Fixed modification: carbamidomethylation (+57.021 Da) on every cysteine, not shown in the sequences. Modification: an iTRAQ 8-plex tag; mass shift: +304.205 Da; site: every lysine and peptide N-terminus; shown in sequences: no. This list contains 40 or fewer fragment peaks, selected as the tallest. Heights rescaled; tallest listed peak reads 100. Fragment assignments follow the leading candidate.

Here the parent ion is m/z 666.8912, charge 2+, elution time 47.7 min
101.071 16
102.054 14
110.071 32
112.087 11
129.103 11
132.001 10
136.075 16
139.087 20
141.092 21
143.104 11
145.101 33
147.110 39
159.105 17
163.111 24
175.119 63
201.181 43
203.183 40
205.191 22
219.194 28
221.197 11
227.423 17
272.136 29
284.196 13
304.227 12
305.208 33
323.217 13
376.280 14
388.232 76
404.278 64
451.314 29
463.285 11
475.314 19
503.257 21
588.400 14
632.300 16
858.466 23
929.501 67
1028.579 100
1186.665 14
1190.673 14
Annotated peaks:
- 175.119: y1
- 388.232: y3
- 503.257: y4
- 632.300: y5
- 858.466: y7
- 929.501: y8
- 404.278: b1
- 475.314: b2
- 588.400: b3
- 272.136: y2-NH3
- 376.280: a1
- 102.054: imm(E)
- 112.087: imm(R-NH3)
Assignment: VALLEDVNR, 99%
Mods: only the fixed ones; Chemical formula: C51[13C]7H101N16[15N]O18; Theoretical neutral mass: 1331.7716 Da; Explained intensity: 40%; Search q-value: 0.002; Observed mass: 1331.768 Da; Residues whose order the peaks leave open: V7-N8

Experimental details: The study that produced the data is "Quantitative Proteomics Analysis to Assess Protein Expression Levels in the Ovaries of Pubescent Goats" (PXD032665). The material is from Capra hircus. Protease: trypsin. Recorded on Q Exactive HF.